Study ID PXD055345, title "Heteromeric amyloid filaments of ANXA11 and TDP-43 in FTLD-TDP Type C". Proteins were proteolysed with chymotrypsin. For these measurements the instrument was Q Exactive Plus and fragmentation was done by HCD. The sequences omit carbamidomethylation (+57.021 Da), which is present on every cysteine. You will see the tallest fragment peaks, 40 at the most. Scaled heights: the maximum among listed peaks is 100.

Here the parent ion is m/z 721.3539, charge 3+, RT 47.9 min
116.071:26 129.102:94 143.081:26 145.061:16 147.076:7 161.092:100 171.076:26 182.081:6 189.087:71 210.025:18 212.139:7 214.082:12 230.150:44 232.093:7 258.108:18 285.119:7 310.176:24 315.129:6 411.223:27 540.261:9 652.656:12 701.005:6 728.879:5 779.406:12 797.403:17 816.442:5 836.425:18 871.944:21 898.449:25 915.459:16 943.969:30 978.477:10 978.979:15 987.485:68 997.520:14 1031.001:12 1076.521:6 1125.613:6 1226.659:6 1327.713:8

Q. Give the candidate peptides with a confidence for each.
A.
  TSSGSANTETTKVTGSLETKY [0.99]

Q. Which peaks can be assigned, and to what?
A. [(145.06, "int(SG)"), (147.08, "y2-NH3(2+)"), (161.09, "a2"), (171.08, "b2-H2O"), (182.08, "y1"), (189.09, "b2"), (212.14, "int(TK-H2O)"), (214.08, "int(SSG-H2O)"), (230.15, "int(TK)"), (232.09, "int(SSG)"), (258.11, "b3-H2O"), (310.18, "y2"), (315.13, "b4-H2O"), (411.22, "y3"), (540.26, "y4"), (728.88, "y13(2+)"), (779.41, "y14(2+)"), (797.40, "y7"), (836.43, "y15(2+)"), (871.94, "y16(2+)"), (898.45, "y8"), (915.46, "y17(2+)"), (943.97, "y18(2+)"), (978.48, "y19-H2O(2+)"), (978.98, "y19-NH3(2+)"), (987.49, "y19(2+)"), (997.52, "y9"), (1031.00, "y20(2+)"), (1125.61, "y10"), (1226.66, "y11"), (1327.71, "y12")]

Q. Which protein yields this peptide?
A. Non-selective voltage-gated ion channel VDAC1 (VDAC1, P21796), residues 42 to 62.